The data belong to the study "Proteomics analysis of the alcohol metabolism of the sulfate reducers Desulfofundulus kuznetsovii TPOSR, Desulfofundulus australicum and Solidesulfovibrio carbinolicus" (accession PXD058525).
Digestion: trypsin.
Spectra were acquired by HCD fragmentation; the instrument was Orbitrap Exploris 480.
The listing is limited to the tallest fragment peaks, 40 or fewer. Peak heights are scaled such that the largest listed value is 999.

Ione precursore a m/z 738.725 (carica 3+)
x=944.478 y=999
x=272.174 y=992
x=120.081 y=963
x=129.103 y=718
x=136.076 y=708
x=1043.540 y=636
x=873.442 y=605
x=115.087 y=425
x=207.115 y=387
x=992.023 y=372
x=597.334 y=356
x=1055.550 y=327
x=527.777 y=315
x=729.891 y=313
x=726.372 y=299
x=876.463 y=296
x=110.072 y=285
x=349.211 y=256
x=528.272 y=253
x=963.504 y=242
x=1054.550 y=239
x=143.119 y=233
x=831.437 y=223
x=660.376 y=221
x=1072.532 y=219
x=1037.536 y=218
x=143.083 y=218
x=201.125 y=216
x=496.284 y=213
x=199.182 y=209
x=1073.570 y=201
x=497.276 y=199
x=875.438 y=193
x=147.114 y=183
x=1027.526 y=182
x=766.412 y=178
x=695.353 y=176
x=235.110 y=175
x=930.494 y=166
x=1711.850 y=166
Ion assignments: 147.114 [y1], 349.211 [y3], 496.284 [y4], 597.334 [y5], 726.372 [y6], 873.442 [y7], 944.478 [y8], 1043.540 [y9], 143.083 [b2], 660.376 [b6], 831.437 [b8], 129.103 [y1-H2O], 527.777 [b11-H2O++], 115.087 [a2], 120.081 [Imm-F]
Sequences that fit:
1. AAFEKINGPGSVVAFETFTTK (almost certain, 99%)
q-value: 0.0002
Source protein: Branched-chain amino acid ABC transporter substrate-binding protein (C3Y92_15025, A0A4P6HST2)
Position in protein: 187-207